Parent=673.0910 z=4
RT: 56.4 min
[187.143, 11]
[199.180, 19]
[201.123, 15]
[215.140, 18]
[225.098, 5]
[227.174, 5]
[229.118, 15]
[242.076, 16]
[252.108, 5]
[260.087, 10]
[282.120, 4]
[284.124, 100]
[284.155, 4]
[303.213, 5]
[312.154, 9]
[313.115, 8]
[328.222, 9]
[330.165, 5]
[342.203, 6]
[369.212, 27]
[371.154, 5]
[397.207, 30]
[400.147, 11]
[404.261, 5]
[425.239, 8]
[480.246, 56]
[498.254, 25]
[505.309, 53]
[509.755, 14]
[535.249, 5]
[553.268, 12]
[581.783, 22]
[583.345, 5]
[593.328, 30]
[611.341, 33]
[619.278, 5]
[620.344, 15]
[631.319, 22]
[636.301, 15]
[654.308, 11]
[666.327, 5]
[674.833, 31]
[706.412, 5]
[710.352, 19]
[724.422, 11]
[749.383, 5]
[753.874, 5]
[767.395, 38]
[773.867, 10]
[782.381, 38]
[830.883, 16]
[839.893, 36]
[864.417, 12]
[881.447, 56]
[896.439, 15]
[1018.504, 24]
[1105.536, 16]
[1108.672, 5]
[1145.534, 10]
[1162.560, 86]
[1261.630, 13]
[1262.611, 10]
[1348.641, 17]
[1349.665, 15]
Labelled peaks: 1018.504 (y9), 509.755 (y9^2), 593.328 (y16^3), 312.154 (b3), 1162.560 (b11), 581.783 (b11^2), 1261.630 (b12), 631.319 (b12^2), 674.833 (b13^2), 1145.534 (b11-NH3), 666.327 (b13-NH3^2)
Best match: (pyro)-QSLSQAGEQIHVSLPLSQQVANESR
Reliability: likely, 70%
Competing matches: none in contention
Observed mass: 2688.335 Da

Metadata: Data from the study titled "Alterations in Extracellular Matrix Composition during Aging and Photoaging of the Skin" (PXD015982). Origin (species): Homo sapiens. Conditions of this sample: material: skin, hip. Enzyme used for proteolysis: trypsin. Acquired on LTQ Orbitrap Velos.